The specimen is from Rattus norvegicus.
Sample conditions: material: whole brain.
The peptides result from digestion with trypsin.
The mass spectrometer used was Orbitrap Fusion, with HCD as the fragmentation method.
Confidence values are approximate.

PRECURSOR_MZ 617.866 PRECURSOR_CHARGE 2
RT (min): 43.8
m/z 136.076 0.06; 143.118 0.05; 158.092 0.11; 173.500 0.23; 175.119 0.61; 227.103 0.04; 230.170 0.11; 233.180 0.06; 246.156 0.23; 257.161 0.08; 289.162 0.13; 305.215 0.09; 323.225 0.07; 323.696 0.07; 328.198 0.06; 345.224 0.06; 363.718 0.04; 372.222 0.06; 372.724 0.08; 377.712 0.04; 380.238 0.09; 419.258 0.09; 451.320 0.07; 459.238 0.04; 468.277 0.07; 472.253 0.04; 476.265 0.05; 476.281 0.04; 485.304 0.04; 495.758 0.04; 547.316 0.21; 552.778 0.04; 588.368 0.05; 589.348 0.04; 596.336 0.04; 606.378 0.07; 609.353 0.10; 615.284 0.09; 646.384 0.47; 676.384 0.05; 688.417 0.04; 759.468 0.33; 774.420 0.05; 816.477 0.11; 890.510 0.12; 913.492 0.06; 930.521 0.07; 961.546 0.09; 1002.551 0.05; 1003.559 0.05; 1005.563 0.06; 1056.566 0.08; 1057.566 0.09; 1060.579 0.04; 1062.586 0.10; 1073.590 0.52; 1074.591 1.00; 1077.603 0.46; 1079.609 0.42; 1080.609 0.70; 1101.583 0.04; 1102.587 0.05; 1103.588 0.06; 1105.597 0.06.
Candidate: [+304.2071]-NGAVIMAVR
Reliability: very strong
Runners-up: none
Chemical formula: C47[13C]7H96N14[15N]2O14S
Monoisotopic mass: 1233.7188 Da
Annotated peaks: 175.119 = y1, 345.224 = y3, 476.265 = y4, 589.348 = y5, 688.417 = y6, 816.477 = y8, 419.258 = b1, 476.281 = b2, 547.316 = b3, 646.384 = b4, 759.468 = b5, 890.510 = b6, 961.546 = b7, 158.092 = y1-NH3, 257.161 = y2-NH3, 328.198 = y3-NH3, 459.238 = y4-NH3, 609.353 = parent-NH3^2, 305.215 = tag ion